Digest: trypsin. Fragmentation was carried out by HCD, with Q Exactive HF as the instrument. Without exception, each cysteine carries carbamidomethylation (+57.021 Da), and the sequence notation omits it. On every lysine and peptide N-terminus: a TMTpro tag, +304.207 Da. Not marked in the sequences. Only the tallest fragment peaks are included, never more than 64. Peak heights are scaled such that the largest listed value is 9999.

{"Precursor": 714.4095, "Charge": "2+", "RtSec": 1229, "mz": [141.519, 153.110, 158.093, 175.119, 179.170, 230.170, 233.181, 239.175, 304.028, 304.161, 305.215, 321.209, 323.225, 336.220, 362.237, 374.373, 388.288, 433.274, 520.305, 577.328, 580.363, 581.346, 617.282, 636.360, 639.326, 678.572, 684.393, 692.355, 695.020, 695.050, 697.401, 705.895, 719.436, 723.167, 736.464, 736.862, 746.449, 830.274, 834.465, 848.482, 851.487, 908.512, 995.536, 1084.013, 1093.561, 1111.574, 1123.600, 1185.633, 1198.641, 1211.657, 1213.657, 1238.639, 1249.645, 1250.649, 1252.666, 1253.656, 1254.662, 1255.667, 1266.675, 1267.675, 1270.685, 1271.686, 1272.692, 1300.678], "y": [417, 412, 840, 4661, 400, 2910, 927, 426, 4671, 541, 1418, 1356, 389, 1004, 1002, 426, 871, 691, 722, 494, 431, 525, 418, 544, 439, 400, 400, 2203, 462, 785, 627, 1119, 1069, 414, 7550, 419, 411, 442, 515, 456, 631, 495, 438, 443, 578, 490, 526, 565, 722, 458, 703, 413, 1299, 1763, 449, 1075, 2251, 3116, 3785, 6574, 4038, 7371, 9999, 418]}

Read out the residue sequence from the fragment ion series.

The neutral mass of the precursor (m/z 714.4095, 2+) is 1426.804 Da.

Reading from the C-terminal end, the y series starts at water plus a proton (19.018):
y1 175.119: +156.101 = R
y2 304.161: +129.042 = E
y3 736.464: +432.303 = K(+304.21)
y4 851.487: +115.023 = D
y5 908.512: +57.025 = G
y6 995.536: +87.024 = S
From the last y ion up to MH+: 432.28 = perhaps Q, or A + G, after taking off the terminal +304.21 (order unknown)

b-ion series, N-terminus onward, starting at 1.007 (a proton):
b1 362.237: +361.230 = G with the terminal +304.21
b2 433.274: +71.037 = A
b3 520.305: +87.031 = S
b4 577.328: +57.023 = G
b5 692.355: +115.027 = D
From the end of the b ladder to the whole peptide (MH+, less water): 717.45 = an unassigned stretch

This spectrum was matched to GASGDKER, which has a computed mass of 1426.803 Da.

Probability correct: 99%
Interpreted peaks: 158.09 = y1-NH3, 175.12 = y1, 304.16 = y2, 305.22 = cleaved tag, 362.24 = b1, 433.27 = b2, 520.31 = b3, 577.33 = b4, 692.36 = b5, 705.90 = precursor-NH3++, 719.44 = y3-NH3, 736.46 = y3, 834.47 = y4-NH3, 851.49 = y4, 908.51 = y5, 995.54 = y6